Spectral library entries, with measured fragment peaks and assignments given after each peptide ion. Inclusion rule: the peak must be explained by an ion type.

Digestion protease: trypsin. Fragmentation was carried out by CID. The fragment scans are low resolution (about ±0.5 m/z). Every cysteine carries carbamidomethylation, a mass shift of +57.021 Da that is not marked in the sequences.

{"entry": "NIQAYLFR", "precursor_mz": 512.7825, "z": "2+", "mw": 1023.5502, "mzs": [175.13, 200.08, 228.14, 322.10, 356.12, 399.19, 427.16, 428.22, 435.26, 436.09, 455.83, 503.94, 504.65, 590.18, 591.18, 598.31, 599.29, 669.27, 670.23, 685.25, 686.29, 703.22, 797.34, 798.34], "intensities": [28, 537, 314, 177, 147, 106, 202, 42, 182, 44, 137, 225, 125, 70, 34, 258, 89, 309, 154, 29, 41, 50, 1000, 505], "assignment": ["y1", "a2", "b2", "y2", "b3", "y6++ or a4", "b4", "b4 iso1", "y3", "y3 iso1", "y7++", "precursor-H2O++", "precursor-NH3++", "b5", "b5 iso1", "y4", "y4 iso1", "y5", "y5 iso1", "b6-H2O", "b6-NH3", "b6", "y6", "y6 iso1"]}
Certainty: 99%

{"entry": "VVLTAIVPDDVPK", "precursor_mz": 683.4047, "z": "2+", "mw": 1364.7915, "mzs": [466.15, 477.25, 484.20, 579.26, 584.35, 597.32, 670.20, 696.38, 697.36, 769.29, 770.34, 882.37, 883.41, 1122.54, 1123.50], "intensities": [185, 154, 297, 203, 350, 393, 1000, 414, 177, 635, 372, 515, 302, 261, 173], "assignment": ["b5-H2O", "y9++", "b5", "b6-H2O", "y11++", "b6", "y6", "b7", "b7 iso1", "y7", "y7 iso1", "y8", "y8 iso1", "b11", "b11 iso1"]}
Certainty: 99%

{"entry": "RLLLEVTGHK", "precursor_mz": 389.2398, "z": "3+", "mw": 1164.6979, "mzs": [130.10, 147.10, 221.77, 270.10, 271.15, 313.36, 323.20, 335.83, 341.22, 355.23, 383.29, 384.25, 413.36, 442.20, 443.20, 496.32, 510.36, 541.28, 542.27, 625.40, 626.35, 670.26, 724.38, 725.41], "intensities": [70, 101, 188, 100, 528, 117, 64, 103, 313, 67, 1000, 107, 190, 886, 268, 632, 117, 517, 156, 750, 331, 90, 112, 55], "assignment": ["y1-NH3", "y1", "y4++", "b2", "y5++", "b5++", "y3-H2O", "y6++", "y3", "a3", "b3", "b3 iso1", "b7++", "y4", "y4 iso1", "b4", "b9++", "y5", "y5 iso1", "b5", "b5 iso1", "y6", "b6", "b6 iso1"]}
Certainty: 99%

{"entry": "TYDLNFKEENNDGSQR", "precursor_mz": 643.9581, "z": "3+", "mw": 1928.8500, "mzs": [237.14, 265.10, 380.16, 390.27, 447.21, 448.12, 588.88, 607.35, 662.54, 719.55, 775.81, 833.49, 914.96], "intensities": [165, 68, 76, 23, 106, 27, 83, 30, 113, 187, 89, 1000, 28], "assignment": ["a2", "b2", "b3", "y3", "y4", "y4 iso1", "y10++", "b5", "y11++", "y12++", "y13++", "y14++", "y15++"]}
Certainty: 99%